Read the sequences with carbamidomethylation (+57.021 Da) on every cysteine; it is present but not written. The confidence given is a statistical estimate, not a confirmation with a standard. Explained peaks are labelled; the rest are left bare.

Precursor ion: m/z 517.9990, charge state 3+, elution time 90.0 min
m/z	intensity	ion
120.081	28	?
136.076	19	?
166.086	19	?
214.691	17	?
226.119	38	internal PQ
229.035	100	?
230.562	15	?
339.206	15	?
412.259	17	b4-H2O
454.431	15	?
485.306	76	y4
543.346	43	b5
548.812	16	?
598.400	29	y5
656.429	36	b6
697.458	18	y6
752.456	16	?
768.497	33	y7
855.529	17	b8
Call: KSLTLLQAVLPQIK
Match confidence: 0.90
Formula: C72H130N18O19 | Calculated mass: 1550.9760 Da | Backbone bonds with an ion: 6 of 13 | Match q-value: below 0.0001 | Order not shown by the fragments: K1-L5, P11-K14

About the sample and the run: The material is from Homo sapiens. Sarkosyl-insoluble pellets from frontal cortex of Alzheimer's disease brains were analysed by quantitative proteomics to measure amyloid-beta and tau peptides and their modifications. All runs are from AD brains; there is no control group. Sample details: material: frontal cortex; clinical group: Alzheimer's disease. The proteins underwent trypsin digestion. The measurements used Orbitrap Eclipse as the mass spectrometer and HCD for fragmentation.